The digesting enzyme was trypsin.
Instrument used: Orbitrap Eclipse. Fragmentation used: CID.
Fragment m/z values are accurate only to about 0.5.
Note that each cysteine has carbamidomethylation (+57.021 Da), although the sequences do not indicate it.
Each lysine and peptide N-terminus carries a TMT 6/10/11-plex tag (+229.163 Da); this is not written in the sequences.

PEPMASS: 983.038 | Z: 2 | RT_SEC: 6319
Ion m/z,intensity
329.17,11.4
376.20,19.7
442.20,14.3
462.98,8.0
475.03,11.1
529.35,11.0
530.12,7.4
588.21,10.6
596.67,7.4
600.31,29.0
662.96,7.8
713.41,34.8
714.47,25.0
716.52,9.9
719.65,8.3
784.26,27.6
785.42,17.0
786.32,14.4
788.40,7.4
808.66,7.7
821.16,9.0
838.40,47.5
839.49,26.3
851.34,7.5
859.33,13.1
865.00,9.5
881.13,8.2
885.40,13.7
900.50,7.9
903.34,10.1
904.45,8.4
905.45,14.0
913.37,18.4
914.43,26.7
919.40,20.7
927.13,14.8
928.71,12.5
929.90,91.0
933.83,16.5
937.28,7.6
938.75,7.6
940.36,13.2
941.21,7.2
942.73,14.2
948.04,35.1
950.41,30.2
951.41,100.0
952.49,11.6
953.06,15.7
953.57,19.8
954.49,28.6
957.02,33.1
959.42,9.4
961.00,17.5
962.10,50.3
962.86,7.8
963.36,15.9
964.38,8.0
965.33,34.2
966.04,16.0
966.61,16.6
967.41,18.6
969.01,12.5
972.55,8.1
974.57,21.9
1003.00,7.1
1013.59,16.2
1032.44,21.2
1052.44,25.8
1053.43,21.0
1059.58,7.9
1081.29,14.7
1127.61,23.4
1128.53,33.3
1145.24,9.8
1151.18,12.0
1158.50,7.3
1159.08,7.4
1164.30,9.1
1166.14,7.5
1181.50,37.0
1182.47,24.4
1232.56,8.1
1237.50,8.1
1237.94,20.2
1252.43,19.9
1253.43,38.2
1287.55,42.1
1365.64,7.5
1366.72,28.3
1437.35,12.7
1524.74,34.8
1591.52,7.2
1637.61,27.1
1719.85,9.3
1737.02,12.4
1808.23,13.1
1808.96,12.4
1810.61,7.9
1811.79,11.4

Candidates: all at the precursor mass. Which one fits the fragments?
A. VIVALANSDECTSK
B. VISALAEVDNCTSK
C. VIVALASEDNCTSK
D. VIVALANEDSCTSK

B, VISALAEVDNCTSK. Matched b and y fragment ions: 4 for A, 16 for B, 7 for C and 4 for D.

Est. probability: 99%
Annotation:
| m/z | ion |
|---|---|
| 329.17 | b1 |
| 376.20 | y1 |
| 442.20 | b2 |
| 529.35 | b3 |
| 600.31 | b4 |
| 713.41 | b5 |
| 838.40 | y5 |
| 839.49 | y5 13C |
| 913.37 | b7 |
| 1052.44 | y7 |
| 1053.43 | y7 13C |
| 1127.61 | b9 |
| 1181.50 | y8 |
| 1182.47 | y8 13C |
| 1252.43 | y9 |
| 1365.64 | y10 |